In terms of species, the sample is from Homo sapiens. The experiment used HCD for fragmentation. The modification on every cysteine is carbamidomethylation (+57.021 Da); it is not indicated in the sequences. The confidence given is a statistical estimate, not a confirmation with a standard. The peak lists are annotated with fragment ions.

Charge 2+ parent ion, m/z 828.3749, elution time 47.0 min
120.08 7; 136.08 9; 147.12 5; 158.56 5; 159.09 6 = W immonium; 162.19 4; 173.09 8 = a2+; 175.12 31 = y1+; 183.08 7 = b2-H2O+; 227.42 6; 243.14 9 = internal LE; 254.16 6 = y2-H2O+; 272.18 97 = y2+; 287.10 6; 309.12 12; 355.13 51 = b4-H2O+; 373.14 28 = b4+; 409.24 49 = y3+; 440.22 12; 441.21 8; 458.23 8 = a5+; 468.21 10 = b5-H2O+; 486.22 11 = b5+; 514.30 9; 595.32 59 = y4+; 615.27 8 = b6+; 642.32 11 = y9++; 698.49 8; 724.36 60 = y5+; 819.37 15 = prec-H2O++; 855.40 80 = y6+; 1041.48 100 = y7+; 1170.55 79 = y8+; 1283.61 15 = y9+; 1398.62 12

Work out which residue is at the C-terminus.
Arginine, R.

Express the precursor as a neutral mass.
1654.735 Da, i.e. (m/z − 1.00728) × 2.

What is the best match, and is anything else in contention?
EAGDLEWMEWHPR
Reliability: 0.99

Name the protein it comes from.
Angio-associated migratory cell protein (AAMP, Q13685), residues 173 to 185.